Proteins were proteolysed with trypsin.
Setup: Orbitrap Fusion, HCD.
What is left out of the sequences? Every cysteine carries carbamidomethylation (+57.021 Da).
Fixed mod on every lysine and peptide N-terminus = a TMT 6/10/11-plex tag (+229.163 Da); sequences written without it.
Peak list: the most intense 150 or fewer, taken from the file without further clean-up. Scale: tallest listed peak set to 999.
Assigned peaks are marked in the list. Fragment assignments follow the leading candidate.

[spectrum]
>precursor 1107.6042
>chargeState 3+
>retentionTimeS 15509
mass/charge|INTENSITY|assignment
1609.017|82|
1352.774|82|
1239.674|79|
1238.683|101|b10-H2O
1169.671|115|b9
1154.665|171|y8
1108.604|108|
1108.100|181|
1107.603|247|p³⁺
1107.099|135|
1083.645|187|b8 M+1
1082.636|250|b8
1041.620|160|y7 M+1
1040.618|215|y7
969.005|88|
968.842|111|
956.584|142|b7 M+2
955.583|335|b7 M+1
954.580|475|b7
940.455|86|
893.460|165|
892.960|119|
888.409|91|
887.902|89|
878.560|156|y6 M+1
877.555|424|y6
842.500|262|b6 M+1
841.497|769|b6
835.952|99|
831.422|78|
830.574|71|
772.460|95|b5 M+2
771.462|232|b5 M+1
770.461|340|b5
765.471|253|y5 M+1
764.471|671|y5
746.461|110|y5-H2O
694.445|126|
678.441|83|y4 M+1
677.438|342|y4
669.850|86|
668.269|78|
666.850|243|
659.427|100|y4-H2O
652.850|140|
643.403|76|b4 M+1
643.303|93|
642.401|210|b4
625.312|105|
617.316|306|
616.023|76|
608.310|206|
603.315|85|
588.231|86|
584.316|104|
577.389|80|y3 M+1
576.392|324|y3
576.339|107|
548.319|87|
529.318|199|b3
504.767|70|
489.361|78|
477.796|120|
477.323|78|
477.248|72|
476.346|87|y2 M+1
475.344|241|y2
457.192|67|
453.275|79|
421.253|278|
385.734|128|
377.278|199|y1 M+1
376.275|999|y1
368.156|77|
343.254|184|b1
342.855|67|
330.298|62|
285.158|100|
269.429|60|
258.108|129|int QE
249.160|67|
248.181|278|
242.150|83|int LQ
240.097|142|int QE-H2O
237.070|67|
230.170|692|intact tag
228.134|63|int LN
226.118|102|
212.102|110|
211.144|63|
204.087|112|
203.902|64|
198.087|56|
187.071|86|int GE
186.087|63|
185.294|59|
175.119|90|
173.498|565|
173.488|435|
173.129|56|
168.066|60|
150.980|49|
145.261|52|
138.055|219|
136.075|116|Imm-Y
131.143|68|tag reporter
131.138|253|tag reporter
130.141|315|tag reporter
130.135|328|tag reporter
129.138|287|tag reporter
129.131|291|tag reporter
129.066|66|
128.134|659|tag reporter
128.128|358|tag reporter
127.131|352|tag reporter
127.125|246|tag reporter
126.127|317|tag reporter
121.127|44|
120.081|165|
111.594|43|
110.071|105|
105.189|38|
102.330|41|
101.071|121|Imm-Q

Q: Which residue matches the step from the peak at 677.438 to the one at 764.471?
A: The gap equals 87.033 and corresponds to serine (S), which has a residue mass of 87.032.

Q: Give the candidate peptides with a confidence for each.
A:
* LGELQALQSSLQEQQNGLNYLSTTVK (99%)

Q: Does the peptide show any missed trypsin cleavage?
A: Missed cleavages: none.

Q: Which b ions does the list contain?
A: b1, b3, b4, b5, b6, b7, b8 and b9.